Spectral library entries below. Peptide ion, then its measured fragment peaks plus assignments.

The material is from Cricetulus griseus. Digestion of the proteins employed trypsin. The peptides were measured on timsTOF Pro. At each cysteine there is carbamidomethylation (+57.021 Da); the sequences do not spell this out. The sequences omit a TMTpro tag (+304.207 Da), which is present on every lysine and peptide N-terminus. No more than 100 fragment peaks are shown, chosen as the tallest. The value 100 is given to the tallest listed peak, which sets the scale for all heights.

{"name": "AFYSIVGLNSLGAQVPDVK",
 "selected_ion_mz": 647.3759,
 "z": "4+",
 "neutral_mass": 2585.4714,
 "peakList": [[265.284, 100], [263.276, 95], [259.264, 87], [257.257, 74], [255.250, 69], [251.250, 56], [136.076, 42, "Y immonium"], [762.462, 40, "y4+"], [173.135, 27], [143.118, 26], [755.401, 24, "b4-H2O+"], [773.415, 23, "b4+"], [120.080, 17, "F immonium"], [686.380, 16, "b3+"], [550.388, 12, "y2+"], [886.496, 11, "b5+"], [523.323, 10, "b2+"], [365.220, 10], [341.222, 10], [805.435, 9], [157.068, 8], [376.249, 8, "b1+"], [451.318, 8, "y1+"], [1358.740, 7], [360.209, 7], [702.447, 5], [787.422, 5], [745.409, 5], [155.115, 5], [868.475, 5, "b5-H2O+"], [986.558, 5], [367.136, 5], [1219.690, 5], [1344.822, 5], [693.444, 5], [989.631, 5], [370.209, 5, "internal-LGAQ"], [665.435, 5], [101.072, 5, "Q immonium"], [761.462, 5], [636.387, 4], [277.090, 4], [718.402, 4], [885.494, 4], [879.441, 4], [861.525, 4, "y5+"], [144.108, 4], [418.296, 4], [172.111, 4], [489.330, 4], [452.310, 4], [743.403, 4], [333.117, 4], [124.101, 4], [185.095, 4], [695.500, 4], [337.191, 4], [560.370, 3], [119.051, 3], [211.178, 3], [138.092, 3], [625.392, 3], [520.788, 3], [174.092, 3], [609.442, 3], [422.239, 3], [197.169, 3], [403.226, 3], [1433.028, 3], [754.394, 3], [425.170, 3], [676.412, 2], [595.317, 2], [1368.815, 2], [539.282, 2], [703.898, 2], [556.340, 2], [410.227, 2], [580.383, 2], [588.402, 2], [368.188, 2], [984.547, 2], [859.510, 2], [451.241, 2], [605.340, 2], [378.705, 2], [607.351, 2, "y9-NH3++"], [425.322, 2], [737.348, 2], [675.464, 2], [461.294, 2], [613.330, 2], [230.168, 2], [372.190, 2], [426.194, 2], [597.328, 2], [210.111, 2], [366.733, 2], [1077.653, 2], [525.362, 2]]}
Confidence: 0.99